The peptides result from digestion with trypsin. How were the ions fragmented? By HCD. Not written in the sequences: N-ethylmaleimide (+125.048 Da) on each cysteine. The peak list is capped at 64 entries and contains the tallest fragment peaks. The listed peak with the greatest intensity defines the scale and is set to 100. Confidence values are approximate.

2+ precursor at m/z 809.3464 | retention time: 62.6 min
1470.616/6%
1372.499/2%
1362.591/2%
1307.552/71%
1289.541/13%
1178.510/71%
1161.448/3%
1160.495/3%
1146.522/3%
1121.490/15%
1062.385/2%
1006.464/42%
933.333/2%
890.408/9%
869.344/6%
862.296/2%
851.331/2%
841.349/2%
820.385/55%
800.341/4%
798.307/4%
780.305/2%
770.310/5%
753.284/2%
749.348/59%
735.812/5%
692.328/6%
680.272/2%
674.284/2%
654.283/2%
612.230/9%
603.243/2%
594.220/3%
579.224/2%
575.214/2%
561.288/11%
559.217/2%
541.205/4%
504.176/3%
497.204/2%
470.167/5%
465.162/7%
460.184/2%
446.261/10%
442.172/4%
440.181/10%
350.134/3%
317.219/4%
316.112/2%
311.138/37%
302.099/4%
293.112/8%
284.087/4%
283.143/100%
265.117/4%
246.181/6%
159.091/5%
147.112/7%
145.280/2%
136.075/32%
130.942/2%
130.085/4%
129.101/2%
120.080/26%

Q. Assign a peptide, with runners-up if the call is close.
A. FYEGDWAGMDEAVK (prob. 99%)

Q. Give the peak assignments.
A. 283.143 a2, 1307.552 y12, 1178.510 y11, 749.348 y7, 820.385 y8, 1006.464 y9, 311.138 b2, 136.075 immonium Y, 120.080 immonium F, 1121.490 y10, 1289.541 y12-H2O, 561.288 y5, 440.181 b3, 446.261 y4, 612.230 b5, 293.112 YE internal, 147.112 y1, 465.162 YEGD internal, 692.328 y6, 246.181 y2, 869.344 b7, 1470.616 y13, 735.812 y13^2, 159.091 immonium W, 770.310 a6, 317.219 y3, 798.307 b6, 800.341 p-H2O^2, 302.099 EGD internal, 130.085 y1-NH3, 265.117 YE-CO internal, 284.087 EGD-H2O internal, 350.134 YEG internal, 594.220 b5-H2O, 1160.495 y11-H2O, 841.349 a7, 497.204 b4, 654.283 y12^2, 129.101 y1-H2O, 316.112 DEA internal, 851.331 b7-H2O

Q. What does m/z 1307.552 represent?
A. m/z 1307.552 is due to y12, that is, the last 12 residues (EGDWAGMDEAVK), charge 1+.

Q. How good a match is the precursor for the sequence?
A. The error is -2.1 ppm, given a calculated m/z of 809.3481.